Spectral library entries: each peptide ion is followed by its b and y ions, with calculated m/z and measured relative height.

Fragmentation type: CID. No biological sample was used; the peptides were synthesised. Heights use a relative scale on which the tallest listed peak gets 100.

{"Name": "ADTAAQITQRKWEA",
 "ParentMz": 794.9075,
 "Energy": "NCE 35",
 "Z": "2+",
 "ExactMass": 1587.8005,
 "mass_to_charge": [288.119,359.156,405.177,430.193,516.285,528.775,533.272,558.252,580.315,592.823,615.833,671.336,685.862,689.373,701.875,750.384,759.389,772.384,817.432,900.442,918.479,1031.563,1056.543,1159.622,1184.638,1230.659],
 "intensity": [3,9,8,14,2,1,9,16,10,8,12,53,100,27,3,78,42,12,17,9,90,51,31,30,66,11],
 "label": ["b3","b4","y3","b5","y8(2+)","b10(2+)","y4","b6","y9(2+)","b11(2+)","y10(2+)","b7","b12(2+)","y5","y12(2+)","b13(2+)","y13(2+)","b8","y6","b9","y7","y8","b10","y9","b11","y10"]}

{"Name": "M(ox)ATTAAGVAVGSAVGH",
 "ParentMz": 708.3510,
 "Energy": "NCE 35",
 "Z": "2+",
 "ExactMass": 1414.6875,
 "mass_to_charge": [213.098,219.080,312.167,320.127,383.204,421.175,427.230,462.749,470.236,492.212,498.267,527.257,548.791,563.249,599.315,620.271,626.326,634.833,697.363,719.339,790.376,796.431,853.453,889.445,924.490,946.466,995.527,1033.498,1096.575,1104.535,1197.622,1203.604,1260.625,1268.659],
 "intensity": [9,6,12,9,17,4,3,4,42,20,5,100,4,34,14,25,78,15,84,15,24,21,87,47,62,49,27,11,39,8,14,15,25,2],
 "label": ["y2","b2","y3","b3","y4","b4","y10(2+)","y11(2+)","y5","b5","y12(2+)","y6","y13(2+)","b6","y14(2+)","b7","y7","y15(2+)","y8","b8","b9","y9","y10","b10","y11","b11","y12","b12","y13","b13","y14","b14","b15","y15"]}

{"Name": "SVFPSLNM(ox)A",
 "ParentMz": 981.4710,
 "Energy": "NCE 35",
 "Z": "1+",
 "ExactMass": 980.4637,
 "mass_to_charge": [351.133,631.345,648.302,745.388,795.371,892.423],
 "intensity": [3,10,100,4,67,7],
 "label": ["y3","b6","y6","b7","y7","b8"]}